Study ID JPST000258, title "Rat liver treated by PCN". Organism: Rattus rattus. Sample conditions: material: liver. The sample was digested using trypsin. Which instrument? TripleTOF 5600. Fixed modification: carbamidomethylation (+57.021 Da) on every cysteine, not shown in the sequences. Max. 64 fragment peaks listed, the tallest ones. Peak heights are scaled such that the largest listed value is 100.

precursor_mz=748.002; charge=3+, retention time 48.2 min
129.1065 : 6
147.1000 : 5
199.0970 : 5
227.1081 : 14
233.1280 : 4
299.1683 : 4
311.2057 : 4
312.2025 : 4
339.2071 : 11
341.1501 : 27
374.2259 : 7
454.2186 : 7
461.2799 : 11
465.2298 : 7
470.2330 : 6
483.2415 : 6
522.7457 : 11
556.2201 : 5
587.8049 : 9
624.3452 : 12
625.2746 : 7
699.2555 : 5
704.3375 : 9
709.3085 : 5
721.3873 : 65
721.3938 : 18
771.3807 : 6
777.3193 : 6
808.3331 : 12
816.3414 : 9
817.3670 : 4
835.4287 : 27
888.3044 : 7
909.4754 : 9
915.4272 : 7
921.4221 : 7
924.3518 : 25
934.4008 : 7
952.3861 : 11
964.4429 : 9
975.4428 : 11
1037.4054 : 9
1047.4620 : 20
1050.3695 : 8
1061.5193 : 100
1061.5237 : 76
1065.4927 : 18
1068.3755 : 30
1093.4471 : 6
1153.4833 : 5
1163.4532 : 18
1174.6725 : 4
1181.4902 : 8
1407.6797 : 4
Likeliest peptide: GS(ph)PGALSSDSELPENPYSQVK (40%); else GSPGALS(ph)SDSELPENPYSQVK (25%); else GSPGALSS(ph)DSELPENPYSQVK (15%); else other (20%)
Precursor neutral mass: 2240.984 Da
Peak assignments (first sequence):
- 461.2799: y4
- 624.3452: y5 +Y
- 721.3873: y6 +P
- 835.4287: y7 +N
- 1061.5237: y9 +PE
- 587.8049: y10^2+ +L
- 1068.3755: b11
- 1181.4902: b12 +L
- 522.7457: y9-17^2+
- 1050.3695: b11-18
- 1163.4532: b12-18
- 1153.4833: a12